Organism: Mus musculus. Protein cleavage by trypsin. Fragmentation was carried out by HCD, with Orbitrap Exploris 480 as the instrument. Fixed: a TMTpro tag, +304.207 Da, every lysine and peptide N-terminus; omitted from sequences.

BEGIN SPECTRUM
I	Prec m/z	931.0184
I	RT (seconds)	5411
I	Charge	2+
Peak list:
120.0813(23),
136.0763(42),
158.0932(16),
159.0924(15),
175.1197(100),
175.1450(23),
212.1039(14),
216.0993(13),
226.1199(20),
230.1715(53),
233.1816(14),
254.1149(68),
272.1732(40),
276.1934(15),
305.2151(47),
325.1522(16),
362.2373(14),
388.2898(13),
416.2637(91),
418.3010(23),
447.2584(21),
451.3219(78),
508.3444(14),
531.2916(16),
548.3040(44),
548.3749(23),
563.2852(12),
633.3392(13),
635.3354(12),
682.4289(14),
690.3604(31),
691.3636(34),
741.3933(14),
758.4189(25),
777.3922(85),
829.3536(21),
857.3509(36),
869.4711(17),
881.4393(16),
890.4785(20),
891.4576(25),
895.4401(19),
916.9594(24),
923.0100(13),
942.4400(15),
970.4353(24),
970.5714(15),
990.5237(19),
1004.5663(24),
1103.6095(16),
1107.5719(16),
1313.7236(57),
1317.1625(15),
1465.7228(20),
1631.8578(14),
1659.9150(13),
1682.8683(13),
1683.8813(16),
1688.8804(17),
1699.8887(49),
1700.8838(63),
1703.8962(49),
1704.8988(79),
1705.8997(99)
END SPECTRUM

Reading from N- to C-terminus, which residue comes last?
It is arginine (R).

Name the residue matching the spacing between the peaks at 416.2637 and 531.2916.
The spacing comes out at 115.0279. That corresponds to aspartate (D), residue mass 115.0269.

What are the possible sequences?
GADSQQVINIDQLR [good]

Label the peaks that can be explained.
y1-17 (158.09), y1 (175.12), intact tag (305.22), b1 (362.24), y3 (416.26), y4 (531.29), b3 (548.30), b4 (635.34), y6-17 (741.39), y6 (758.42), b6 (891.46), y8 (970.57), b7 (990.52), b8 (1103.61), y11 (1313.72)

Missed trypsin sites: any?
Missed cleavages: none.